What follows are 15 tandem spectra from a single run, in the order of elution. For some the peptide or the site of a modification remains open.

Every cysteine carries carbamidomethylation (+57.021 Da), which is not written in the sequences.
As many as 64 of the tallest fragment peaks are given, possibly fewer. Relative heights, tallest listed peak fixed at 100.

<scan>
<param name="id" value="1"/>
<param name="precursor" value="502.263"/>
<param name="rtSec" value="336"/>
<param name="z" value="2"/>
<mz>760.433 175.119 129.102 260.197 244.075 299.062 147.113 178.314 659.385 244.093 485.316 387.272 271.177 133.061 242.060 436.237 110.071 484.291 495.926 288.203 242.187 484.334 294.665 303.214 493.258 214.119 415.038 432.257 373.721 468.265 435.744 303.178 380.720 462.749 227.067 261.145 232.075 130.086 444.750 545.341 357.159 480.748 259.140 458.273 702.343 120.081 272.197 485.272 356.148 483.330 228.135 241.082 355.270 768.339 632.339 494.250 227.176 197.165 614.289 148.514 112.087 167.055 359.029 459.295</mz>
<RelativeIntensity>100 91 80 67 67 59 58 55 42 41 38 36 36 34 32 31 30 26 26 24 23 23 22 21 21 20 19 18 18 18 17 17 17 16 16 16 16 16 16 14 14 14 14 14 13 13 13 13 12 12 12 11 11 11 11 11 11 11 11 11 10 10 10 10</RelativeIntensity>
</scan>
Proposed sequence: N[Deamidated]QTNLERK
Posterior probability: 0.95
Next best: none in contention
Mods: deamidation on N1; Monoisotopic mass: 1002.5094 Da; Matched intensity: 32%
Marked peaks: 112.087 Imm-R-17, 129.102 y1-18, 130.086 y1-17, 147.113 y1, 227.067 b2-17, 244.093 b2, 303.214 y2, 380.720 y6(2+), 432.257 y3, 435.744 y7-18(2+), 436.237 y7-17(2+), 444.750 y7(2+), 493.258 precursor-18(2+), 545.341 y4, 659.385 y5, 760.433 y6

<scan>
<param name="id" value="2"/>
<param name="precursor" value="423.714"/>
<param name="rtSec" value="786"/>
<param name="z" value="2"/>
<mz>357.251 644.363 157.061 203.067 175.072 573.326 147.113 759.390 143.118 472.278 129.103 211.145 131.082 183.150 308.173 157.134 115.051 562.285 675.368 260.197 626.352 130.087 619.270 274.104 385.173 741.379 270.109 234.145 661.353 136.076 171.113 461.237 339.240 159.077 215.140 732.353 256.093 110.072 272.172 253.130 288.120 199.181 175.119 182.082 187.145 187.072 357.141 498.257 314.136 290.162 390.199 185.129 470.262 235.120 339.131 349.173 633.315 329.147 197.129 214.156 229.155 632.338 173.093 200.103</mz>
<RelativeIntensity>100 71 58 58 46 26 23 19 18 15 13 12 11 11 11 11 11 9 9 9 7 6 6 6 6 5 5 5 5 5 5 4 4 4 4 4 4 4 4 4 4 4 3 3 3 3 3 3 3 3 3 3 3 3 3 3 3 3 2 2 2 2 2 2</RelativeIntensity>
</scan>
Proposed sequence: EGSTVPEK
Posterior probability: 0.50
Next best: none in contention
Marked peaks: 129.103 y1-18, 130.087 y1-17, 147.113 y1, 159.077 a2, 187.072 b2, 256.093 b3-18, 274.104 b3, 357.141 b4-18, 472.278 y4, 573.326 y5

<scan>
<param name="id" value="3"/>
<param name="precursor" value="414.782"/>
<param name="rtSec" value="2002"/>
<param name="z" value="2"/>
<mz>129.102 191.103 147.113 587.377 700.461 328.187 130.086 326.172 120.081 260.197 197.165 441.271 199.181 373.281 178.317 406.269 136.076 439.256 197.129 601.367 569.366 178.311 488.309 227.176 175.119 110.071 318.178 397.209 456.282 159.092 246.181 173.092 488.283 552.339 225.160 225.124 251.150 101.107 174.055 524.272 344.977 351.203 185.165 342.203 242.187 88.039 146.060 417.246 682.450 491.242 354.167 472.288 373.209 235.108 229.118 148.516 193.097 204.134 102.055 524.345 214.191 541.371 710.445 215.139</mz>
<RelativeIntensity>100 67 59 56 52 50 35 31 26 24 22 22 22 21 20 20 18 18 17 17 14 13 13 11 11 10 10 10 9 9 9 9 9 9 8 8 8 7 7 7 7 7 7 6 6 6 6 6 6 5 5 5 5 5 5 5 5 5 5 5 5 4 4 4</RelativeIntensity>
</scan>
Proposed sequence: KIVDLLK
Posterior probability: 0.99
Next best: none in contention
Mods: none; Monoisotopic mass: 827.5480 Da; Matched intensity: 54%
Marked peaks: 88.039 Imm-D, 101.107 a1, 129.102 y1-18, 130.086 y1-17, 147.113 y1, 214.191 a2, 225.160 b2-17, 242.187 b2, 260.197 y2, 328.187 IVD internal, 342.203 DLL internal, 373.281 y3, 406.269 precursor-17(2+), 439.256 b4-17, 441.271 IVDL internal, 456.282 b4, 488.309 y4, 541.371 a5, 552.339 b5-17, 569.366 b5, 587.377 y5, 682.450 b6, 700.461 y6

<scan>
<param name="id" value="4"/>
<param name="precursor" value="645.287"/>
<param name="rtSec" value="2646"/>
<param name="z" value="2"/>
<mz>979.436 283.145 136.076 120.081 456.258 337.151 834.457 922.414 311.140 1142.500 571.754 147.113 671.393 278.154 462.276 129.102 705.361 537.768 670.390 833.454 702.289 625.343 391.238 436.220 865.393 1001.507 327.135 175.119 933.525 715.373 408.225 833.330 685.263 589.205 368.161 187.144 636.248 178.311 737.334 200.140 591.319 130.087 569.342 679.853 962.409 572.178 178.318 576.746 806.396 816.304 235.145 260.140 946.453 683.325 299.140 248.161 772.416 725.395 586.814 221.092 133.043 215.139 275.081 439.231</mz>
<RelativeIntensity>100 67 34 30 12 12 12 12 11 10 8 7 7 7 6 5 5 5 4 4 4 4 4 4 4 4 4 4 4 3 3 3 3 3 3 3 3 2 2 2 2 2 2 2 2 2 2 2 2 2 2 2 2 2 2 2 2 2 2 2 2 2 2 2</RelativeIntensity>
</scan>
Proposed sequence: FYGGCNEALMK
Posterior probability: 0.99
Next best: none in contention
Mods: only the fixed ones; Monoisotopic mass: 1288.5580 Da; Matched intensity: 69%
Marked peaks: 120.081 Imm-F, 129.102 y1-18, 130.087 y1-17, 133.043 Imm-C(cam), 136.076 Imm-Y, 147.113 y1, 221.092 YG internal, 275.081 CN internal, 278.154 y2, 283.145 a2, 311.140 b2, 368.161 b3, 391.238 y3, 462.276 y4, 571.754 y10(2+), 591.319 y5, 705.361 y6, 865.393 y7, 922.414 y8, 962.409 y9-17, 979.436 y9, 1142.500 y10

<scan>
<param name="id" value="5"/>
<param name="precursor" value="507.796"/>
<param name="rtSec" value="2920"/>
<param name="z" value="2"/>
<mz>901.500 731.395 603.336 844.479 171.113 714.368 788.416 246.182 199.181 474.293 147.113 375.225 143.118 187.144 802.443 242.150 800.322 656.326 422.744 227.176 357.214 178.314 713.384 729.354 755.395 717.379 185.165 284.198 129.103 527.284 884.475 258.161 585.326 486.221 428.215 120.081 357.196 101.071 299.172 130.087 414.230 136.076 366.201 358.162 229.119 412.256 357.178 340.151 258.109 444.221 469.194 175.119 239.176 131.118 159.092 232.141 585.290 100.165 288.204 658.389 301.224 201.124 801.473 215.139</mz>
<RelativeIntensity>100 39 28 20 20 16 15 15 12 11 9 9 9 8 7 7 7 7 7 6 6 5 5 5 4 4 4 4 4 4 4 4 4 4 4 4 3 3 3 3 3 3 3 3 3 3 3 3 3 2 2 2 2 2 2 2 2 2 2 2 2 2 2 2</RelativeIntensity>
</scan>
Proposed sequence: LLAGGEVDLK
Posterior probability: 0.99
Next best: none in contention
Mods: none; Monoisotopic mass: 1013.5757 Da; Matched intensity: 48%
Marked peaks: 129.103 y1-18, 130.087 y1-17, 147.113 y1, 199.181 a2, 201.124 EV-28 internal, 227.176 b2, 229.119 EV internal, 242.150 LAG internal, 299.172 LAGG internal, 357.214 y3-18, 375.225 y3, 412.256 b5, 474.293 y4, 585.326 y5-18, 603.336 y5, 717.379 y7, 755.395 b8, 788.416 y8, 884.475 y9-17, 901.500 y9

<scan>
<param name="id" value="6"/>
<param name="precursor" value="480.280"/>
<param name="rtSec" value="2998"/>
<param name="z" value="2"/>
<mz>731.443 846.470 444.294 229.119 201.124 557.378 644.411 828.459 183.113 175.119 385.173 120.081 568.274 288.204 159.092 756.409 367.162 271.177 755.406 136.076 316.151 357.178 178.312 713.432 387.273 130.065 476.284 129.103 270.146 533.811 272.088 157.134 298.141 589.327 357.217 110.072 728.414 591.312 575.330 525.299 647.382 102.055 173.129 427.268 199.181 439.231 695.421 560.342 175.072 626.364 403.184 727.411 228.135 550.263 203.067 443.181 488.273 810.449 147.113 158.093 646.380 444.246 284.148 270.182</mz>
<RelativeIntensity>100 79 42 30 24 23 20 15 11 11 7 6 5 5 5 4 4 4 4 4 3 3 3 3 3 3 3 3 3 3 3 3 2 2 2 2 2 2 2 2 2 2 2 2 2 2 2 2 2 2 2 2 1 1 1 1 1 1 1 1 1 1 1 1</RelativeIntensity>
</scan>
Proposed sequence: IDSSLGVLR
Posterior probability: 0.99
Next best: none in contention
Mods: none; Monoisotopic mass: 958.5447 Da; Matched intensity: 78%
Marked peaks: 158.093 y1-17, 175.072 SS internal, 175.119 y1, 201.124 a2, 203.067 DS internal, 229.119 b2, 270.182 LGV internal, 271.177 y2-17, 288.204 y2, 298.141 b3-18, 316.151 b3, 357.217 y7-18(2+), 385.173 b4-18, 387.273 y3, 403.184 b4, 427.268 y4-17, 444.294 y4, 557.378 y5, 644.411 y6, 713.432 y7-18, 731.443 y7, 828.459 y8-18, 846.470 y8

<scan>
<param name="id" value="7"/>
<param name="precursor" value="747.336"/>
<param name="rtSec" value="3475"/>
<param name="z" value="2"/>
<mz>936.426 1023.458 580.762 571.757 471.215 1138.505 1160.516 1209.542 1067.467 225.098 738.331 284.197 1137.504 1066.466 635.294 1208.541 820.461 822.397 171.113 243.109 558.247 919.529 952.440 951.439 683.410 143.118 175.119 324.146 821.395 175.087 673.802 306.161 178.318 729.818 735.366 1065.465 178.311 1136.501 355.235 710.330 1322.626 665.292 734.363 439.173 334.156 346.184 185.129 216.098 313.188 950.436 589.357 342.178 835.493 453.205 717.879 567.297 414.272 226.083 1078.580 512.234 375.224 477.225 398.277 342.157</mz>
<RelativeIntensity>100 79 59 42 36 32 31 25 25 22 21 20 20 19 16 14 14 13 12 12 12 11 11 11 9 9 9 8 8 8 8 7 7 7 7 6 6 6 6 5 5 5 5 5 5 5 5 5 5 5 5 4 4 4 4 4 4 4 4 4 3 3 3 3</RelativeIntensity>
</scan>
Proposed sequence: FWHSPECEFVR
Posterior probability: 0.99
Next best: none in contention
Mods: only the fixed ones; Monoisotopic mass: 1492.6558 Da; Matched intensity: 52%
Marked peaks: 175.119 y1, 225.098 HS internal, 306.161 a2, 324.146 WH internal, 334.156 b2, 453.205 b3-18, 471.215 b3, 512.234 y8(2+), 558.247 b4, 571.757 y9-18(2+), 580.762 y9(2+), 665.292 y10-17(2+), 673.802 y10(2+), 710.330 y5, 738.331 precursor-18(2+), 936.426 y7, 1023.458 y8, 1160.516 y9

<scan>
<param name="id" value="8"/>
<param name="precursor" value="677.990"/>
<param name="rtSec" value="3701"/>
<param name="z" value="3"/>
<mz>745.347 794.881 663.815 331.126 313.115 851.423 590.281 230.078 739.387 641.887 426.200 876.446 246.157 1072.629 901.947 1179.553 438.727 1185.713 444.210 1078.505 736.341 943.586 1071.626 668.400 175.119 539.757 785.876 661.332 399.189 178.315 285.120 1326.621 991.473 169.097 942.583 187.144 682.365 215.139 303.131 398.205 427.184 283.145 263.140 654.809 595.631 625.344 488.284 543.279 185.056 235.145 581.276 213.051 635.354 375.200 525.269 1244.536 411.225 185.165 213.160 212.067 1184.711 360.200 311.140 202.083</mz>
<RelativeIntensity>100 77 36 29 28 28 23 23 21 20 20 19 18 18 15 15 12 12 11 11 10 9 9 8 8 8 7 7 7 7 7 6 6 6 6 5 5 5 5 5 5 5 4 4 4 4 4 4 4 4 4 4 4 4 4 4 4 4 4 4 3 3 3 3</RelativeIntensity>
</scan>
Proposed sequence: N[Deamidated]NTLVYFTSDHGGHLEAR
Posterior probability: 0.50
Next best: NN[Deamidated]TLVYFTSDHGGHLEAR (prob. 0.50)
The doubt is over which residue is modified.
Marked peaks for the leading candidate: 175.119 y1, 185.165 LV-28 internal, 187.144 TL-28 internal, 202.083 a2, 212.067 b2-18, 213.051 b2-17, 213.160 LV internal, 215.139 TL internal, 230.078 b2, 235.145 VY-28 internal, 246.157 y2, 263.140 VY internal, 283.145 YF-28 internal, 303.131 a3, 311.140 YF internal, 313.115 b3-18, 331.126 b3, 375.200 y3, 426.200 b4-18, 427.184 b4-17, 438.727 y8(2+), 444.210 b4, 488.284 y4, 525.269 b5-18, 539.757 y10(2+), 543.279 b5, 581.276 y11-18(2+), 590.281 y11(2+), 625.344 y5, 654.809 y12-18(2+), 663.815 y12(2+), 682.365 y6, 736.341 y13-18(2+), 739.387 y7, 745.347 y13(2+), 785.876 y14-18(2+), 794.881 y14(2+), 851.423 y15(2+), 876.446 y8, 901.947 y16(2+), 991.473 y9, 1078.505 y10, 1179.553 y11, 1326.621 y12

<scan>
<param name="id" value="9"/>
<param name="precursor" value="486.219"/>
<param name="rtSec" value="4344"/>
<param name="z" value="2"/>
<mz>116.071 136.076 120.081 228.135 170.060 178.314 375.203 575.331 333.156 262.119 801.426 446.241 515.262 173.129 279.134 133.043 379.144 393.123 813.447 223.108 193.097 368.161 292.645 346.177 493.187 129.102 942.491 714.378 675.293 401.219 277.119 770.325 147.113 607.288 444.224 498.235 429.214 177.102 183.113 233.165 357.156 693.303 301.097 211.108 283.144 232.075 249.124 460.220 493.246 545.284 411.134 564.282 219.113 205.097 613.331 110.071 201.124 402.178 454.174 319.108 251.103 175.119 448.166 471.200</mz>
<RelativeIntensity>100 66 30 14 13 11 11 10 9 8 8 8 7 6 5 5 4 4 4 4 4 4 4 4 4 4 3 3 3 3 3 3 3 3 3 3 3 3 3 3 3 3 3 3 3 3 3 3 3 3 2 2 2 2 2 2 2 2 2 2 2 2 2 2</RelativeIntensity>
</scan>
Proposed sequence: INFACSYP
Posterior probability: 0.95
Next best: none in contention
Mods: only the fixed ones; Monoisotopic mass: 970.4219 Da; Matched intensity: 66%
Marked peaks: 116.071 y1, 120.081 Imm-F, 133.043 Imm-C(cam), 136.076 Imm-Y, 211.108 b2-17, 219.113 FA internal, 223.108 SY-28 internal, 228.135 b2, 232.075 AC internal, 251.103 SY internal, 262.119 NF internal, 279.134 y2, 301.097 ACS-18 internal, 319.108 ACS internal, 333.156 NFA internal, 375.203 b3, 379.144 FAC internal, 393.123 CSY-18 internal, 411.134 CSY internal, 429.214 b4-17, 446.241 b4, 493.187 NFAC internal, 675.293 b6-18, 693.303 b6

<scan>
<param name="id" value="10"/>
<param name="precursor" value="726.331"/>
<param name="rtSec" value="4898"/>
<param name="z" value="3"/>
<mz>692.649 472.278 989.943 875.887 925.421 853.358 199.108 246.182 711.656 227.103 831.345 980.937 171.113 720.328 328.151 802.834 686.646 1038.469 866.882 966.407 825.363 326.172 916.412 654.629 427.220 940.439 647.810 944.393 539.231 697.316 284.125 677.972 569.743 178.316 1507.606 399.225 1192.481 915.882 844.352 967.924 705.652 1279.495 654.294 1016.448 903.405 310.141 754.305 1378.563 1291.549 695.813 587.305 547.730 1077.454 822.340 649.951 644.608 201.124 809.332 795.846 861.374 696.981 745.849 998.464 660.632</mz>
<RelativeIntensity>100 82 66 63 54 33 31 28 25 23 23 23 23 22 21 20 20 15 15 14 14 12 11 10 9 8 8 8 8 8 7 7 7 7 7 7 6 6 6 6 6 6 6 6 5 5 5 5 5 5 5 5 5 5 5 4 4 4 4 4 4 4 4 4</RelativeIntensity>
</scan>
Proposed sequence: unknown

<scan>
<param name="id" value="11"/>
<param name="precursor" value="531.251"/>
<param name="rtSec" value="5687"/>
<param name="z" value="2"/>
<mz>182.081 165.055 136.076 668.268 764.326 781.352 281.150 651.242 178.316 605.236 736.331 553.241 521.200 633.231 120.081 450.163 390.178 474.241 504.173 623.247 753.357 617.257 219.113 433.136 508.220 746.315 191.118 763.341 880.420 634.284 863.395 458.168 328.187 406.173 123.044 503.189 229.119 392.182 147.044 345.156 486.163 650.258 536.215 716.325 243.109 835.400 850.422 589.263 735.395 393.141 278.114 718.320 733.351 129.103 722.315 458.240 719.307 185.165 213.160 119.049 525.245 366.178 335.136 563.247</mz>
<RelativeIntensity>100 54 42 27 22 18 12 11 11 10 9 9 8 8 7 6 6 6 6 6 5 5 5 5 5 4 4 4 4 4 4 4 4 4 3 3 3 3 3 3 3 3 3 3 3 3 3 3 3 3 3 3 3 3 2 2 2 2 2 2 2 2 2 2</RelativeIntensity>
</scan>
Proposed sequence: FAGNYDLVY
Posterior probability: 0.99
Next best: none in contention
Mods: none; Monoisotopic mass: 1060.4866 Da; Matched intensity: 62%
Marked peaks: 120.081 Imm-F, 136.076 Imm-Y, 182.081 y1, 185.165 LV-28 internal, 191.118 a2, 213.160 LV internal, 219.113 b2, 229.119 DL internal, 243.109 AGN internal, 278.114 NY internal, 281.150 y2, 328.187 DLV internal, 335.136 GNY internal, 390.178 b4, 392.182 YDL internal, 393.141 NYD internal, 406.173 AGNY internal, 450.163 GNYD internal, 525.245 a5, 536.215 b5-17, 553.241 b5, 650.258 b6-18, 651.242 b6-17, 668.268 b6, 753.357 a7, 763.341 b7-18, 764.326 b7-17, 781.352 b7, 863.395 b8-17, 880.420 b8

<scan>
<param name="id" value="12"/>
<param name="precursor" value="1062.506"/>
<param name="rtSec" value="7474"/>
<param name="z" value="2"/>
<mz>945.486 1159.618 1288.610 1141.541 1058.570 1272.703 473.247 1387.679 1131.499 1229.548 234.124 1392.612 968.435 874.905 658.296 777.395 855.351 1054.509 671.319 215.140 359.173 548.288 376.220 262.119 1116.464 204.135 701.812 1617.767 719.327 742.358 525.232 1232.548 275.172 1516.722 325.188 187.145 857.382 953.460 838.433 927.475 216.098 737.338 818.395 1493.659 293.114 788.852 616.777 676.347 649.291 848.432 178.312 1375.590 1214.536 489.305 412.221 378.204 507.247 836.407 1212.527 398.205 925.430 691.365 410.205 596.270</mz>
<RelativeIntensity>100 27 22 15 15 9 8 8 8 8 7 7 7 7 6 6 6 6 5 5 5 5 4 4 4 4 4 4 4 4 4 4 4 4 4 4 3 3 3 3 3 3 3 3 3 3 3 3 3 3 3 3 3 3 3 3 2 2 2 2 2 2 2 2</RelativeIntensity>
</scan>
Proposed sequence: TLYETEVFSTDFSN[Deamidated]ISAAK
Posterior probability: 0.95
Next best: none in contention
Mods: deamidation on N14; Monoisotopic mass: 2122.9946 Da; Matched intensity: 24%
Marked peaks: 187.145 a2, 215.140 b2, 376.220 y4, 378.204 b3, 489.305 y5, 507.247 b4, 691.365 y7, 719.327 b6-18, 737.338 b6, 818.395 b7-18, 836.407 b7, 838.433 y8, 953.460 y9, 1054.509 y10, 1141.541 y11, 1288.610 y12, 1387.679 y13, 1516.722 y14, 1617.767 y15

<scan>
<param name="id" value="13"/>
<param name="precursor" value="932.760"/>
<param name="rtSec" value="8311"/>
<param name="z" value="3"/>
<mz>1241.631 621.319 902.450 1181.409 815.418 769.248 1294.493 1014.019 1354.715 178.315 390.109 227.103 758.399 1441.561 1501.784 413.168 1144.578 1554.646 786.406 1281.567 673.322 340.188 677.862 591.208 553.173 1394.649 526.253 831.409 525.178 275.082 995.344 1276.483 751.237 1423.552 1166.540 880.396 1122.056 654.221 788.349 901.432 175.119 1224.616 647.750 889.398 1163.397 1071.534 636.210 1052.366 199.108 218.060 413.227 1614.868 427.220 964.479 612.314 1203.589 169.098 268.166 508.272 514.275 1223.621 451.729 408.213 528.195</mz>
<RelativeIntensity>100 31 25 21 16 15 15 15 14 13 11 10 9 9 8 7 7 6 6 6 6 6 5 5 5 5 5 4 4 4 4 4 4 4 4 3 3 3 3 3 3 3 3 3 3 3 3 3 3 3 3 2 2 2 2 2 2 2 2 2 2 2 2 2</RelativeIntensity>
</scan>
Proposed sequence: CGGN[Deamidated]YTDPEGELFLPELSGPFTHTR as its M+1 isotope
Posterior probability: 0.90
Next best: none in contention
Mods: deamidation on N4; Monoisotopic mass: 2794.2545 Da; Matched intensity: 86%
Marked peaks: 175.119 y1, 199.108 PE-28 internal, 218.060 b2, 227.103 PE internal, 275.082 b3, 340.188 LPE internal, 390.109 b4, 408.213 y7(2+), 413.168 PEGE internal, 413.227 y3, 427.220 PELS internal, 451.729 y8(2+), 508.272 y9(2+), 514.275 y4, 525.178 a5, 526.253 PEGEL internal, 553.173 b5, 612.314 y11-18(2+), 621.319 y11(2+), 636.210 b6-18, 654.221 b6, 673.322 PEGELF internal, 677.862 y12(2+), 751.237 b7-18, 758.399 y6, 769.248 b7, 815.418 y7, 902.450 y8, 995.344 b9, 1014.019 y18(2+), 1052.366 b10, 1071.534 y19(2+), 1122.056 y20(2+), 1144.578 y10, 1163.397 b11-18, 1181.409 b11, 1203.589 y21(2+), 1223.621 y11-18, 1224.616 y11-18 13C, 1241.631 y11, 1276.483 b12-18, 1294.493 b12, 1354.715 y12, 1423.552 b13-18, 1441.561 b13, 1501.784 y13, 1554.646 b14, 1614.868 y14

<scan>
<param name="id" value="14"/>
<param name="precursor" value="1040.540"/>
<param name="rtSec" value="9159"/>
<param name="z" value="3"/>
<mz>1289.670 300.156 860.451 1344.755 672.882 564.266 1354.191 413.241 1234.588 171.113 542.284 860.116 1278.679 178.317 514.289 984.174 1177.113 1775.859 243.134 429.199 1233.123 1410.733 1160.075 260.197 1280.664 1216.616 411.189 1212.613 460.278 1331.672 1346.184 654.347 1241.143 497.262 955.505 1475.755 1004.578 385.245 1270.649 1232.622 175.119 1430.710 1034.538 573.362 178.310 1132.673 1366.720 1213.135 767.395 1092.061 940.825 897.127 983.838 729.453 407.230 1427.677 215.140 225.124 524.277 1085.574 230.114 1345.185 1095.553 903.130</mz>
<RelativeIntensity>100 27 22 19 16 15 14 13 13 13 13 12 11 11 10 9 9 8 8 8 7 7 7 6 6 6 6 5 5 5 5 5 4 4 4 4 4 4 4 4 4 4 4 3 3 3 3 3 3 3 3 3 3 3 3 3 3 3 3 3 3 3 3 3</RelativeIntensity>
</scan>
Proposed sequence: GLELEPGAGLFVAQAGGADPDKFQGVIAELK with a sodium ion in place of a proton (+21.982 Da); the site is not settled
Posterior probability: 0.90
Next best: none in contention
Marked peaks: 171.113 b2, 215.140 LE-28 internal, 225.124 LE-18 internal, 243.134 LE internal, 260.197 y2, 300.156 b3, 385.245 a4, 413.241 b4, 460.278 y4, 514.289 a5, 524.277 b5-18, 542.284 b5, 573.362 y5, 672.882 y12(2+), 729.453 y7, 767.395 b8, 940.825 y28(3+), 983.838 y29(3+), 984.174 y29(3+) 13C, 1004.578 y9, 1034.538 precursor-18(3+), 1092.061 y21(2+), 1132.673 y10, 1177.113 y23(2+), 1232.622 y25-17(2+), 1233.123 y25-17(2+) 13C, 1241.143 y25(2+), 1280.664 y26-18(2+), 1289.670 y26(2+), 1344.755 y12, 1345.185 y27-18(2+), 1354.191 y27(2+), 1410.733 y28(2+), 1430.710 b29(2+), 1775.859 b19

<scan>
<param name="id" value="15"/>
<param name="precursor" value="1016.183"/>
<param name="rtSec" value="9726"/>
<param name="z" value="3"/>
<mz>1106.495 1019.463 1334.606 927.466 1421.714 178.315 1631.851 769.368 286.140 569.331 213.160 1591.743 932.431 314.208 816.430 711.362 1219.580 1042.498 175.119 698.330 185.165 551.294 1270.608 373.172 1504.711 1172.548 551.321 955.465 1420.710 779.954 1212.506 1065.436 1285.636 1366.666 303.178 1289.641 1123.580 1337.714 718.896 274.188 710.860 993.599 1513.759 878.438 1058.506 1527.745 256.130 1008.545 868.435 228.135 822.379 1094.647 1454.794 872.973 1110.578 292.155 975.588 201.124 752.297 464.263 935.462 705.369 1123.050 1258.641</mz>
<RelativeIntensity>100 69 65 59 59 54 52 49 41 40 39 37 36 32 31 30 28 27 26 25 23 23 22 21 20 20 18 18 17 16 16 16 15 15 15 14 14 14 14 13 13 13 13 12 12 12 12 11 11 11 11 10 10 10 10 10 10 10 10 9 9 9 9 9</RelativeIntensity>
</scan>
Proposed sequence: LVTPTPGLTLTCTVSGFSLSSYDMGWVR as its M+1 isotope
Posterior probability: 0.85
Next best: none in contention
Mods: only the fixed ones; Monoisotopic mass: 3044.4987 Da; Matched intensity: 15%
Marked peaks: 175.119 y1, 185.165 a2, 213.160 b2, 274.188 y2, 314.208 b3, 373.172 y6-18(2+), 975.588 b10-18, 993.599 b10, 1094.647 b11, 1337.714 b13-18, 1366.666 y25(2+), 1454.794 b14

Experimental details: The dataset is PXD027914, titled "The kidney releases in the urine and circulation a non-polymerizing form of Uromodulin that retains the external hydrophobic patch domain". The biological material was derived from Homo sapiens. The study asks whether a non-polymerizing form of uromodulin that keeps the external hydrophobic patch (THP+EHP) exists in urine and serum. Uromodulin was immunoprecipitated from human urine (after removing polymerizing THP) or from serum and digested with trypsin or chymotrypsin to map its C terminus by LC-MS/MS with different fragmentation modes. The sample: method: Orbitrap Fusion Lumos, trypsin digest, EThcD. Protease used: trypsin. The data were collected using HCD fragmentation.